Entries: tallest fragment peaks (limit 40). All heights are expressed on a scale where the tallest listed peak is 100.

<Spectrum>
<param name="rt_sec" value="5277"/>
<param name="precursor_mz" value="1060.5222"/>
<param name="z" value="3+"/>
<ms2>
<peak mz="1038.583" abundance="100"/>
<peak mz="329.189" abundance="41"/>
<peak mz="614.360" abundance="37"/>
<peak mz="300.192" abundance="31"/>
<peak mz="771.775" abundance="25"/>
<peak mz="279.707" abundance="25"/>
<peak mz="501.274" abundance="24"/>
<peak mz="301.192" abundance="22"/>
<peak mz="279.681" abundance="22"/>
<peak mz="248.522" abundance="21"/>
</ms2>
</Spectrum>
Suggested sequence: SVLLTGGDSLEEQFGMMMTNPDVIIATPGR (possible)
Fragment ions:
mz,ion
300.192,b3
329.189,y3
501.274,y5
614.360,y6
1038.583,y10

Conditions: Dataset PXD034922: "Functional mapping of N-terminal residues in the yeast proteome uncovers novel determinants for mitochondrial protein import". The sample was prepared from Saccharomyces cerevisiae. Sample details: strain: BY4741; material: cells; genotype: MAK3-protein A tagged; treatment: bait Mak3p (NatC); extract: IgG affinity purification of translating ribosomes (sel-TRAP). The digestion used trypsin. Fragmentation: HCD; instrument: Q Exactive.